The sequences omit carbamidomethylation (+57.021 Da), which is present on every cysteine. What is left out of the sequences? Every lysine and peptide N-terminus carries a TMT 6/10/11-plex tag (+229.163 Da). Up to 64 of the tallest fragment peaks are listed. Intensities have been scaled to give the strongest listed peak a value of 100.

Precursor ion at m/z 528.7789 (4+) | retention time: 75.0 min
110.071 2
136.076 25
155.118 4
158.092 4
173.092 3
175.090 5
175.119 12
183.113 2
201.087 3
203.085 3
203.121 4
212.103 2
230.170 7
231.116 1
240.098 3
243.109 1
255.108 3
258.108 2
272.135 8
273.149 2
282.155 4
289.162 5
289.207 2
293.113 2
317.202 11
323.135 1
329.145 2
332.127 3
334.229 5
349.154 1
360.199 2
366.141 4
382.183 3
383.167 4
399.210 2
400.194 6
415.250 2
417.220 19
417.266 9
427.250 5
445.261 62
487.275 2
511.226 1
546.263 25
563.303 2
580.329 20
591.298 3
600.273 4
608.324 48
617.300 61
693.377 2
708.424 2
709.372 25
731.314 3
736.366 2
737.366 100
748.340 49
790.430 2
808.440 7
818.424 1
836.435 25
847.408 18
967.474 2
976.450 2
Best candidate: HVIEHQYQFNNLGQR, 0.90
Chemical formula: C91[13C]4H143N28[15N]O26
Monoisotopic mass: 2111.0864 Da
Intensity explained: 8%
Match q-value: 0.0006
Measured neutral mass: 2111.086 Da
Order not shown by the fragments: H1-E4, H5-Q6, Y7-L12, G13-Q14
Interpreted peaks: 110.07 H immonium, 136.08 Y immonium, 158.09 y1-NH3, 175.12 y1, 230.17 intact tag, 360.20 y3, 487.28 b6^2, 708.42 b4
Apparently also in the isolation window: SQYEVMAEQNR/3 at m/z 528.59, with 289.16 y2, 417.22 y3, 445.26 b2, 546.26 y4, 608.32 b3, 617.30 y5, 737.37 b4, 748.34 y6, 836.44 b5, 847.41 y7, 967.47 b6, 976.45 y8

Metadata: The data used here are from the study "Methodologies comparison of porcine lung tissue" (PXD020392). The origin of the sample is Sus scrofa domesticus. Lung proteins extracted by boiling in SDS/NP-40 lysis buffer, BCA and in-gel quantitation, TMT 11-plex labelling, peptide fractionation, Orbitrap LC-MS with MS2, SPS-MS3 or RTS-MS3 acquisition. The sample: material: lung tissue; tmt mix: control and hydrogen sulfide inhalation lung samples; fraction: fraction 4. For digestion, trypsin was used. The peptide ions were fragmented by HCD; the mass spectrometer was Orbitrap Fusion Lumos.